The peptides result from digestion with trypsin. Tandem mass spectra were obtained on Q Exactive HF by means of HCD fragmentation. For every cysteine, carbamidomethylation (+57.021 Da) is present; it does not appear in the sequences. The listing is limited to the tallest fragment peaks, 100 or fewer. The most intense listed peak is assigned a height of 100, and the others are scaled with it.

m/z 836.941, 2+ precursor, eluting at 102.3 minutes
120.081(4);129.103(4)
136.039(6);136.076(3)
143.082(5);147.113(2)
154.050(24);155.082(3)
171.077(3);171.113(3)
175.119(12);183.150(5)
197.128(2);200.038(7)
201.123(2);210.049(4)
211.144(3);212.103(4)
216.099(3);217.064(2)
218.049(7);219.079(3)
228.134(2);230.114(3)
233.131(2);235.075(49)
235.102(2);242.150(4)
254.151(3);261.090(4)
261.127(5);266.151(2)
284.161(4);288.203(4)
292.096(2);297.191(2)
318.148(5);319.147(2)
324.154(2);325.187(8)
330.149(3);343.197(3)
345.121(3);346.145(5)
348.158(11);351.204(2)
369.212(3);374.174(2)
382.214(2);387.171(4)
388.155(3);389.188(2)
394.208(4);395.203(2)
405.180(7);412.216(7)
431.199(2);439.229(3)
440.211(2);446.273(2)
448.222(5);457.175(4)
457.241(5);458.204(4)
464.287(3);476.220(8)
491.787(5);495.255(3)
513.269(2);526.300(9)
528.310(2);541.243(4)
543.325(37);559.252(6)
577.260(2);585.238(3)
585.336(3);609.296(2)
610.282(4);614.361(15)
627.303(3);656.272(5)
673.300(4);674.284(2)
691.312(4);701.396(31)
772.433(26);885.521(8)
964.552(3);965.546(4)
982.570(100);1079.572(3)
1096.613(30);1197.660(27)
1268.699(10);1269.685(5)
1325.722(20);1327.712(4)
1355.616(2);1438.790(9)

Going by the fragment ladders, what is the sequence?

The neutral mass is 1671.867 Da for the 2+ precursor at m/z 836.941.

For the y series, read from the C-terminus and start from water plus a proton (19.018):
y1 175.119: +156.101 = R
y2 288.203: +113.084 = L/I
y4 446.273: +158.070 = a gap that may be A + S, or G + T (this step gives no order)
y5 543.325: +97.052 = P
y6 614.361: +71.036 = A
y7 701.396: +87.035 = S
y8 772.433: +71.037 = A
y9 885.521: +113.088 = L/I
y10 982.570: +97.049 = P
y11 1096.613: +114.043 = N
y12 1197.660: +101.047 = T
y13 1268.699: +71.039 = A
y14 1325.722: +57.023 = G
What remains between the final y ion and the whole peptide (MH+)? 347.15 = an open gap

From the N-terminus, the b series, with one proton (1.007) as its origin:
b2 235.075: +234.068 = a gap that may be M(+15.99) + S (this step gives no order)
b3 348.158: +113.083 = L/I
b4 405.180: +57.022 = G
b5 476.220: +71.040 = A
b6 577.260: +101.040 = T
b7 691.312: +114.052 = N

So far the sequence reads [gap 234.068]LGATNPLASAP[gap 158.070]LR, with masses in place of the unread parts. Any L could be I.

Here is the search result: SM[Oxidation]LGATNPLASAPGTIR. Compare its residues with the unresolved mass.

234.068 Da is SM[Oxidation], whose residues add up to 234.067.
158.070 Da is GT, whose residues add up to 158.069.
The whole peptide comes to 1671.861 Da, against 1671.867 measured.

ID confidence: secure, 99%
Annotated peaks: y(10) at 982.570; b(2) at 235.075; y(5) at 543.325; y(7) at 701.396; y(11) at 1096.613; y(12) at 1197.660; y(8) at 772.433; y(14) at 1325.722; y(6) at 614.361; y(1) at 175.119; b(3) at 348.158; y(13) at 1268.699; y(5)-NH3 at 526.300; internal NPL at 325.187; b(5) at 476.220; y(9) at 885.521; b(5)-CH4SO at 412.216; b(4) at 405.180; b(6)-H2O at 559.252; a(5) at 448.222; internal M[Oxidation]L at 261.127; internal PL-CO at 183.150; internal M[Oxidation]LG at 318.148; y(10)^2 at 491.787; b(3)-CH4SO at 284.161; b(4)-H2O at 387.171; y(10)-NH3 at 965.546; internal LGA at 242.150; y(2) at 288.203; b(5)-H2O at 458.204; b(7) at 691.312; internal NP at 212.103; b(7)-H2O at 673.300; internal PL at 211.144; b(2)-CH4SO at 171.077; b(3)-H2O at 330.149; y(10)-H2O at 964.552; internal LG at 171.113; internal TN at 216.099; internal LGAT at 343.197; internal PLAS at 369.212; internal PG at 155.082; internal GAT at 230.114; b(6) at 577.260; b(7)-NH3 at 674.284; b(6)-CH4SO at 513.269; y(4) at 446.273; internal M[Oxidation]LGA at 389.188; b(2)-H2O at 217.064; internal M[Oxidation]L-CO at 233.131